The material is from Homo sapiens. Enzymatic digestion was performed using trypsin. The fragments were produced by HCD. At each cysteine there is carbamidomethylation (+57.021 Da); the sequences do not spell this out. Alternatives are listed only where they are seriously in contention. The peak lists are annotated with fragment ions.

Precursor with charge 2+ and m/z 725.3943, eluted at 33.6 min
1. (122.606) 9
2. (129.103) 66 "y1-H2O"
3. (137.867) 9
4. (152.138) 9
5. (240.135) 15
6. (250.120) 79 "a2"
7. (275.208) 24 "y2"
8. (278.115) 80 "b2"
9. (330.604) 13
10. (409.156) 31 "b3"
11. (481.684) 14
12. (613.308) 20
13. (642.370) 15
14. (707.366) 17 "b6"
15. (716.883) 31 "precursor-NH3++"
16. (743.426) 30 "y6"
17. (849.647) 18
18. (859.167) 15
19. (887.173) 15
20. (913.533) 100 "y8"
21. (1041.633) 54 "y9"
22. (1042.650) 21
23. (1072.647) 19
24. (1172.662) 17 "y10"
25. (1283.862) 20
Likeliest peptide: NYMKGLPELEKK
Posterior probability: 0.90
Elemental formula: C65H108N16O19S
Theoretical neutral mass: 1448.7697 Da
Mass error: +3.0 ppm
Matched intensity: 72%
Species: Homo sapiens
Order not fixed by the main ion series: N1-Y2, G5-L6, P7-E10